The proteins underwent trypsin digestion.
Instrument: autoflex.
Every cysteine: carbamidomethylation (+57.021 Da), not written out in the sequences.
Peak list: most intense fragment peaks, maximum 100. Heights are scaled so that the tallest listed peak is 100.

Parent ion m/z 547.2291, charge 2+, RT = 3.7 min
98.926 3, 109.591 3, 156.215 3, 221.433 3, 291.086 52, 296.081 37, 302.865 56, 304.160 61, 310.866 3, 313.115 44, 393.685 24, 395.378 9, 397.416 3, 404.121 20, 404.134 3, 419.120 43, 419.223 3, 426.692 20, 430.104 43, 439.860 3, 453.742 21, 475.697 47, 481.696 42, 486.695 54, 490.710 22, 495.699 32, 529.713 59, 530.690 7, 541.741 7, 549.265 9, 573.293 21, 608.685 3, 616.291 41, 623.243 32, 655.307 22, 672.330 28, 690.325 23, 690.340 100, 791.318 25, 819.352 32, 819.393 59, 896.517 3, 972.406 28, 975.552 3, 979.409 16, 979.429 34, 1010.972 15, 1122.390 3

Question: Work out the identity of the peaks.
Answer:
mz,ion
304.160,y2 +ER
690.340,y5 +EKE
979.409,y7 +CE
404.121,b3 +NCE
672.330,y5-18
481.696,y7-17^2
419.120,int. CEE

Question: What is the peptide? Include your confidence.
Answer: NCEEKEER - 0.98

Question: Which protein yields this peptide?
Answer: Crooked neck-like protein 1 (CRNKL1, Q9BZJ0), residues 744 to 751.

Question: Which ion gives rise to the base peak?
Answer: m/z 690.340 is y5: the last 5 residues (EKEER), charge 1+.

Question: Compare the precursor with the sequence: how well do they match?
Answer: Theory gives m/z 547.2326; the error is then -6.3 ppm.